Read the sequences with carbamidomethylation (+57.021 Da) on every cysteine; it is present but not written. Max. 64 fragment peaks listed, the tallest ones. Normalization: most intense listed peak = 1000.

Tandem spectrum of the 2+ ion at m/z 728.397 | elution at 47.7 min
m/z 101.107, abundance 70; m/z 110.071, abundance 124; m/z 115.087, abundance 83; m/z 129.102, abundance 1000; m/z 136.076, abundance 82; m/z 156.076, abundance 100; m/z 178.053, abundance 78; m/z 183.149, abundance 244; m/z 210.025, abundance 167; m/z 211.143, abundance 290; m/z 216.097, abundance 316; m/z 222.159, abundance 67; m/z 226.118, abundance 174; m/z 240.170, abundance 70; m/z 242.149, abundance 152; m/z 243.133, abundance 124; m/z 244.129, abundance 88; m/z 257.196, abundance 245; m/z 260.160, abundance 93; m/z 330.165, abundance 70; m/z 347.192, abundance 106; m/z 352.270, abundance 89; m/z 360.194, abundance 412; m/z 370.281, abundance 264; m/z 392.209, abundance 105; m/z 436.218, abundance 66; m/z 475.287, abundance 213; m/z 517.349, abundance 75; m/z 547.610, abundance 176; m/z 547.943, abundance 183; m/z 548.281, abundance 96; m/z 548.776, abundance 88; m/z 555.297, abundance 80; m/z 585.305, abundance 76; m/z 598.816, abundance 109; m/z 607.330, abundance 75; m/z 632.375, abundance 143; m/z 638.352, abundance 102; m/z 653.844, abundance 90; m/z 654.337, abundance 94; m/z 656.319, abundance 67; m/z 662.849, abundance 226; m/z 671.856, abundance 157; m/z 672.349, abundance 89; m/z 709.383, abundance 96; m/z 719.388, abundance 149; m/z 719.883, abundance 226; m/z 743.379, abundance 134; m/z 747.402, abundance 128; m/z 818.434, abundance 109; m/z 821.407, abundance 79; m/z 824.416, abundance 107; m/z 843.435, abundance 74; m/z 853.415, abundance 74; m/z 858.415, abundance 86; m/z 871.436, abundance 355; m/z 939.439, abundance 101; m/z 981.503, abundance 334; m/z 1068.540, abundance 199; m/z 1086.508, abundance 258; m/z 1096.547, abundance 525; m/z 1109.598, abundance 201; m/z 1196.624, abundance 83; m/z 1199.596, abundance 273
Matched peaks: 981.503 b8 | 216.097 internal-SQ | 1199.596 y10 | 370.281 b3 | 1086.508 y9 | 257.196 b2 | 662.849 b11 2+ | 719.883 precursor-NH3 2+ | 475.287 y4 | 1109.598 b9 | 242.149 y2-H2O | 719.388 precursor-H2O 2+ | 632.375 b5 | 747.402 b6 | 243.133 y2-NH3 | 598.816 b10 2+ | 818.434 b7 | 824.416 y7 | 347.192 y3 | 638.352 y5 | 939.439 y8 | 709.383 y6 | 654.337 b11-NH3 2+ | 260.160 y2 | 653.844 b11-H2O 2+ | 352.270 b3-H2O | 1196.624 b10 | 136.076 imm Y | 555.297 b9 2+ | 517.349 b4 | 240.170 b2-NH3 | 101.107 a1 | 330.165 y3-NH3
First choice: KKIFDDAYKSQL
Conf.: firm, 99%
Elemental formula: C67H106N16O20
Theoretical neutral mass: 1454.7769 Da
Intensity explained: 47%
Observed mass: 1454.779 Da
Specificity: one end was not made by the enzyme
Residues the ladder does not order: none

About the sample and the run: The sample under study is from Homo sapiens. Sample details: material: prefrontal cortex, sarkosyl-insoluble filament extract; clinical group: FTLD-TDP type C; extract: sarkosyl-insoluble, chymotrypsin digest; fraction: 3. The peptides result from digestion with chymotrypsin. Fragmentation was carried out by HCD, with Q Exactive Plus as the instrument.